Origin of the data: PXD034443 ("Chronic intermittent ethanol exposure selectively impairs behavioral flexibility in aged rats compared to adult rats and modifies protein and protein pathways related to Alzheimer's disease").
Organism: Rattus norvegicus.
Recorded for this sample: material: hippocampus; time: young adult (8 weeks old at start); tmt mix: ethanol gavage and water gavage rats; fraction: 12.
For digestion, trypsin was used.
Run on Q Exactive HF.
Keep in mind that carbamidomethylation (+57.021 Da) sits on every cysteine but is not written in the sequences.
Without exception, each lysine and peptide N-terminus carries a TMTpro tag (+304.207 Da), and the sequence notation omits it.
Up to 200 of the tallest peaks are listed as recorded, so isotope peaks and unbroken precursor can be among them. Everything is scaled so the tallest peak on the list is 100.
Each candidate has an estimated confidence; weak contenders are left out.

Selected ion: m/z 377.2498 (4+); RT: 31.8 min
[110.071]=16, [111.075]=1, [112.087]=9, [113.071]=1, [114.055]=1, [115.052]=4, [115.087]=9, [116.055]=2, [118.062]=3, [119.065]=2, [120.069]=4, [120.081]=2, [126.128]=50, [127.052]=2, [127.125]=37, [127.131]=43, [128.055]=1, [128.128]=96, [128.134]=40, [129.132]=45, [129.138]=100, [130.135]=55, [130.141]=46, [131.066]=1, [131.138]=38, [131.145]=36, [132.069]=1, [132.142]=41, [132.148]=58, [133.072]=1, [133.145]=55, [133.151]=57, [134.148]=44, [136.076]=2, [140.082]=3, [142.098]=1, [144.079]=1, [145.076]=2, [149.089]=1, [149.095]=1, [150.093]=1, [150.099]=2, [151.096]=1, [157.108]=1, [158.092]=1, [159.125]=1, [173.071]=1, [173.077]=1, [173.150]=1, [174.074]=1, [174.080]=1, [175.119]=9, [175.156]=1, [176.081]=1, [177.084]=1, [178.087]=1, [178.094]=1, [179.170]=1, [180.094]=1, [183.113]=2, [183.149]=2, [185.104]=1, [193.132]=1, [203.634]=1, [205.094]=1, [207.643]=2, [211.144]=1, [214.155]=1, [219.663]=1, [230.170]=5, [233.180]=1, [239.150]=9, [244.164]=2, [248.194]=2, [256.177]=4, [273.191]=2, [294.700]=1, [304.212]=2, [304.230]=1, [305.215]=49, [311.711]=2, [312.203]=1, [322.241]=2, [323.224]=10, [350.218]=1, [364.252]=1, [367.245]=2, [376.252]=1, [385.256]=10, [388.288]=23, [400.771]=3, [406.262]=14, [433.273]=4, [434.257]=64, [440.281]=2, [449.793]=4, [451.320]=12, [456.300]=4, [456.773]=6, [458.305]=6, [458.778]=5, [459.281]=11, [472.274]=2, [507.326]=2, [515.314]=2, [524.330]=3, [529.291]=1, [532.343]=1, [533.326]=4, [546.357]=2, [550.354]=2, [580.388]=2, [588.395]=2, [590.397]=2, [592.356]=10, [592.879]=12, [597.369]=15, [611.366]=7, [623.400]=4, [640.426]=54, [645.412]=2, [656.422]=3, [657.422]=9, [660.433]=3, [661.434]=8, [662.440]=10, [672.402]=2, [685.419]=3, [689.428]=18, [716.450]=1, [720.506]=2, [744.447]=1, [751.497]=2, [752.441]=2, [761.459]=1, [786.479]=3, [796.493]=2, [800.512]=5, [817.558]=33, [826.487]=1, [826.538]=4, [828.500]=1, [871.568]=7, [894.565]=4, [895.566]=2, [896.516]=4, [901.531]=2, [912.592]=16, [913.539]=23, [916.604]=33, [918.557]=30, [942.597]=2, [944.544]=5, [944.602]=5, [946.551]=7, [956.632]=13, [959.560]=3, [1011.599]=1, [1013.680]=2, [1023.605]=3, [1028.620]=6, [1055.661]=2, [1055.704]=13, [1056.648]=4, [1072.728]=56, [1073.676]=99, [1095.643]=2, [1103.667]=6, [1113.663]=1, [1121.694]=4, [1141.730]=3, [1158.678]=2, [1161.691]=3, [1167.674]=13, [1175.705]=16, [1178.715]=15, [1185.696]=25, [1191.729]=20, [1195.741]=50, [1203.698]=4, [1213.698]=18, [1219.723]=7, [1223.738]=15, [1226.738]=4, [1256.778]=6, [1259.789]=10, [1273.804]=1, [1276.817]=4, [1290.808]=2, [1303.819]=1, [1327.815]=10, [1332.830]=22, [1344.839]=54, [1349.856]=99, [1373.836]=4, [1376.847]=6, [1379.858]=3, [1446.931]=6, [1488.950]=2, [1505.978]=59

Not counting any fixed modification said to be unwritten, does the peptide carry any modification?
No, none.

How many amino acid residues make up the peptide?
The peptide has 7 residues.

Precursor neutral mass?
Neutral mass: 1504.970 Da; formula: (m/z − 1.00728) × 4.

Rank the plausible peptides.
- EVRPLRK, probability 99%

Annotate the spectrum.
- imm R-NH3, 112.087
- tag reporter, 126.128
- tag reporter, 127.125
- tag reporter, 127.131
- tag reporter, 128.128
- tag reporter, 128.134
- tag reporter, 129.132
- tag reporter, 129.138
- tag reporter, 130.135
- tag reporter, 130.141
- tag reporter, 131.138
- tag reporter, 131.145
- tag reporter, 132.142
- tag reporter, 132.148
- tag reporter, 133.145
- tag reporter, 133.151
- tag reporter, 134.148
- y4+++, 273.191
- y2++, 304.212
- cleaved tag, 305.215
- y4-NH3++, 400.771
- a1, 406.262
- b1, 434.257
- y1, 451.320
- b2-H2O, 515.314
- b2, 533.326
- y2-NH3, 590.397
- a3, 661.434
- b3-NH3, 672.402
- b3, 689.428
- y3, 720.506
- b4, 786.479
- y4, 817.558
- y5-NH3, 956.632
- b6, 1055.661
- y6-NH3, 1055.704
- y6, 1072.728
- precursor, 1505.978